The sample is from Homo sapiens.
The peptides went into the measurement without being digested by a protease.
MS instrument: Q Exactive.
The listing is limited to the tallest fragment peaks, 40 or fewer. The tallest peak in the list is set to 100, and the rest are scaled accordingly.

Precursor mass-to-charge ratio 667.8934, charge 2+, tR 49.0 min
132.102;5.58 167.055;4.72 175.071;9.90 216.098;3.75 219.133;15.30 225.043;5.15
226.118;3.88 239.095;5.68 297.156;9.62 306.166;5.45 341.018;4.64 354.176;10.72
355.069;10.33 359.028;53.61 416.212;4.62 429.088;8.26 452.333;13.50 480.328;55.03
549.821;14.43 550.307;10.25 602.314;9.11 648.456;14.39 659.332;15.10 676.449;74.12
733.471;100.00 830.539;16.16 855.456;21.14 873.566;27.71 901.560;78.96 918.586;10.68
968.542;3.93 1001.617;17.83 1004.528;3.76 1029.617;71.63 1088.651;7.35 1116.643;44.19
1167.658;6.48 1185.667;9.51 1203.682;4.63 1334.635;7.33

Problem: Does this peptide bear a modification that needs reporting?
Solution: No.

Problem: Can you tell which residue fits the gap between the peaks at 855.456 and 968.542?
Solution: Subtraction gives 113.086, which matches the residue mass of leucine or isoleucine (L/I) (113.084).

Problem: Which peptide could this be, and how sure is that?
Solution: {"RPILPVGPAQSSL": 0.99}

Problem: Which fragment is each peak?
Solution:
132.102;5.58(y1) 167.055;4.72(none) 175.071;9.90(internal SS) 216.098;3.75(internal QS) 219.133;15.30(y2) 225.043;5.15(none)
226.118;3.88(internal GPA) 239.095;5.68(none) 297.156;9.62(internal PAQ) 306.166;5.45(y3) 341.018;4.64(none) 354.176;10.72(internal GPAQ)
355.069;10.33(none) 359.028;53.61(none) 416.212;4.62(y4-H2O) 429.088;8.26(none) 452.333;13.50(a4) 480.328;55.03(b4)
549.821;14.43(b11-H2O 2+) 550.307;10.25(none) 602.314;9.11(y6) 648.456;14.39(a6) 659.332;15.10(y7) 676.449;74.12(b6)
733.471;100.00(b7) 830.539;16.16(none) 855.456;21.14(y9) 873.566;27.71(a9) 901.560;78.96(b9) 918.586;10.68(none)
968.542;3.93(y10) 1001.617;17.83(a10) 1004.528;3.76(none) 1029.617;71.63(b10) 1088.651;7.35(a11) 1116.643;44.19(b11)
1167.658;6.48(none) 1185.667;9.51(b12-H2O) 1203.682;4.63(b12) 1334.635;7.33(none)

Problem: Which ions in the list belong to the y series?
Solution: y1, y2, y3, y6, y7, y9 and y10.

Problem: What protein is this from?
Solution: PH and SEC7 domain-containing protein 4 (PSD4, Q8NDX1), residues 911 to 923.

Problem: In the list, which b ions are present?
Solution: b4, b6, b7, b9, b10, b11 and b12.

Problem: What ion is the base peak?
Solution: m/z 733.471 is b7: the first 7 residues (RPILPVG), charge 1+.